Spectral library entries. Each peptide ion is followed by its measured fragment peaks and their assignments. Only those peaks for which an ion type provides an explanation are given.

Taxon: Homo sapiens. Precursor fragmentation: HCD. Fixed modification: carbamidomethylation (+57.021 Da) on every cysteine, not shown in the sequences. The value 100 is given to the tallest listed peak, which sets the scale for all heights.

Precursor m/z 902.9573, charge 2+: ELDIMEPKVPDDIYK
(129.102,29) = y1-H2O
(130.086,15) = y1-NH3
(136.076,20) = imm. Y
(147.113,27) = y1
(215.139,15) = a2
(226.154,13) = internal-PK
(310.177,36) = y2
(340.150,27) = b3-H2O
(358.161,42) = b3
(471.246,21) = b4
(538.292,15) = y4
(602.282,13) = b5
(724.380,15) = y12²⁺
(750.368,57) = y6
(781.894,14) = y13²⁺
(849.439,13) = y7
(893.960,27) = prec-H2O²⁺
(894.470,44) = prec-H2O²⁺ iso1
(1055.551,23) = b9
(1074.587,100) = y9
(1203.628,22) = y10
(1334.672,31) = y11
(1382.645,14) = b12
Probability correct: 99%

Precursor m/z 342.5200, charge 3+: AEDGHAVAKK
(102.056,30) = imm. E
(110.072,49) = imm. H
(129.102,100) = y1-H2O
(130.086,35) = y1-NH3
(147.113,51) = y1
(173.092,51) = a2
(201.087,15) = b2
(275.207,10) = y2
(310.115,17) = internal-DGH
(327.209,11) = y6²⁺
(346.245,9) = y3
(355.718,15) = y7²⁺
(381.152,17) = internal-DGHA
(404.228,10) = y8-H2O²⁺
(413.233,47) = y8²⁺
(468.749,29) = y9-H2O²⁺
(477.755,17) = y9²⁺
(492.184,11) = b5-H2O
(510.197,9) = b5
(516.352,24) = y5
(662.287,9) = b7-H2O
Probability correct: 90%